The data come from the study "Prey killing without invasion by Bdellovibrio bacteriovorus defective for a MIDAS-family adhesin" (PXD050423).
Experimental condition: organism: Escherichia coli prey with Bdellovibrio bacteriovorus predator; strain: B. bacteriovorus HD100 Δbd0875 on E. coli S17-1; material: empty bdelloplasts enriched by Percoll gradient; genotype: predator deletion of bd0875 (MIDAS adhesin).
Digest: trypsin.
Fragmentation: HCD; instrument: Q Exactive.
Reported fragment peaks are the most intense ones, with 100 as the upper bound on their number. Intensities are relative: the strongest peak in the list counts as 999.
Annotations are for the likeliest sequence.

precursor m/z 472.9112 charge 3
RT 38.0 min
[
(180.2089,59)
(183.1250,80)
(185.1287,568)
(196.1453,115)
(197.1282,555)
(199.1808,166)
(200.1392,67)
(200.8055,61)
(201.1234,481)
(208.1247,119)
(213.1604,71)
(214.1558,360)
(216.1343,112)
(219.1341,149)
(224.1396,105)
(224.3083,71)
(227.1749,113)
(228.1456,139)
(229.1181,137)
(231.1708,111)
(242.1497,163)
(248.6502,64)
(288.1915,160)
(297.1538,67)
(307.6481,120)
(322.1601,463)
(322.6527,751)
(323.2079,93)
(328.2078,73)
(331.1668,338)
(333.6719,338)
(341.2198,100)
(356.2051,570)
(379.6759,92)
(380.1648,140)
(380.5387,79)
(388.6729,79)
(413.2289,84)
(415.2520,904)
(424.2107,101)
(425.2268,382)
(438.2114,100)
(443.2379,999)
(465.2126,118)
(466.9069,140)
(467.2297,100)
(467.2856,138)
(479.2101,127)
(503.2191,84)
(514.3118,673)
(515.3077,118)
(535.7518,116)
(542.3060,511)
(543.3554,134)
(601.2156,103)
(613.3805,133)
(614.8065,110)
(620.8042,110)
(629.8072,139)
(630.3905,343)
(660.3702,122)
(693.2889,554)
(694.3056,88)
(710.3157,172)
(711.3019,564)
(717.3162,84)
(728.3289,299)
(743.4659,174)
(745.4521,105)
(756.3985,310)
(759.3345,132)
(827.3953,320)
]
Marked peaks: none
Top candidate: unknown